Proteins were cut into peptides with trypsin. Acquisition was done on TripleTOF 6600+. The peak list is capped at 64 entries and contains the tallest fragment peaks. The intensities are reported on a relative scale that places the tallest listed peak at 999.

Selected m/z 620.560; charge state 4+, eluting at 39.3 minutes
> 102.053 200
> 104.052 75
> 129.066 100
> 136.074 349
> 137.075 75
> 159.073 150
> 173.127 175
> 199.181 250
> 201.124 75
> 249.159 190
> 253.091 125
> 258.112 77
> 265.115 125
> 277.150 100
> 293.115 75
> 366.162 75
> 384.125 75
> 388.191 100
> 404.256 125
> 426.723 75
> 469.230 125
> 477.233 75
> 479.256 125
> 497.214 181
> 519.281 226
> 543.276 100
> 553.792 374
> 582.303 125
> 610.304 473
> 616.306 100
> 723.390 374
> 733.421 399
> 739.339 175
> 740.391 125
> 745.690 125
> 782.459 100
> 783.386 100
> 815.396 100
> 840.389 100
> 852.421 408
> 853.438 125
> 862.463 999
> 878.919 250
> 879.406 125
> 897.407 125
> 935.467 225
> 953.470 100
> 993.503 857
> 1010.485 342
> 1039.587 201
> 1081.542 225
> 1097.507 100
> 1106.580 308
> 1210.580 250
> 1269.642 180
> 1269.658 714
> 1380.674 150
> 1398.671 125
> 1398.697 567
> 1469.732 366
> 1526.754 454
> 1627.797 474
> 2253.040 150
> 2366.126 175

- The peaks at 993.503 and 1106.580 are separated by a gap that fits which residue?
  With a residue mass of 113.084, leucine or isoleucine (L/I) matches the gap of 113.077.

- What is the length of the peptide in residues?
  It contains 21 residues.

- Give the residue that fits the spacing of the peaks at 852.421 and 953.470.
  Spacing 101.049 -> threonine (T), residue mass 101.048.

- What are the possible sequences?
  {"ILDHMIETGAEYLMELTDKTR": "secure"}

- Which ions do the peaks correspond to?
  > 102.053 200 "?"
> 104.052 75 "M immonium"
> 129.066 100 "internal-GA"
> 136.074 349 "Y immonium"
> 137.075 75 "Y immonium+i"
> 159.073 150 "?"
> 173.127 175 "?"
> 199.181 250 "a2"
> 201.124 75 "?"
> 249.159 190 "?"
> 253.091 125 "internal-DH"
> 258.112 77 "?"
> 265.115 125 "?"
> 277.150 100 "?"
> 293.115 75 "internal-EY"
> 366.162 75 "?"
> 384.125 75 "?"
> 388.191 100 "?"
> 404.256 125 "y3"
> 426.723 75 "b7²⁺"
> 469.230 125 "?"
> 477.233 75 "b8²⁺"
> 479.256 125 "b4"
> 497.214 181 "internal-LDHM"
> 519.281 226 "y4"
> 543.276 100 "y14³⁺"
> 553.792 374 "y9²⁺"
> 582.303 125 "a5"
> 610.304 473 "b5"
> 616.306 100 "p-NH3⁴⁺"
> 723.390 374 "b6"
> 733.421 399 "y6"
> 739.339 175 "?"
> 740.391 125 "?"
> 745.690 125 "?"
> 782.459 100 "?"
> 783.386 100 "?"
> 815.396 100 "?"
> 840.389 100 "?"
> 852.421 408 "b7"
> 853.438 125 "?"
> 862.463 999 "y7"
> 878.919 250 "y15²⁺"
> 879.406 125 "?"
> 897.407 125 "?"
> 935.467 225 "y16²⁺"
> 953.470 100 "b8"
> 993.503 857 "y8"
> 1010.485 342 "b9"
> 1039.587 201 "?"
> 1081.542 225 "b10"
> 1097.507 100 "?"
> 1106.580 308 "y9"
> 1210.580 250 "b11"
> 1269.642 180 "?"
> 1269.658 714 "y10"
> 1380.674 150 "y11-H2O"
> 1398.671 125 "?"
> 1398.697 567 "y11"
> 1469.732 366 "y12"
> 1526.754 454 "y13"
> 1627.797 474 "y14"
> 2253.040 150 "y19"
> 2366.126 175 "y20"

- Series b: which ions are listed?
  b4, b5, b6, b7, b8, b9, b10 and b11.

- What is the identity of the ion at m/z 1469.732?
  The annotation at m/z 1469.732 is y12, which stands for the last 12 residues (AEYLMELTDKTR), charge 1+.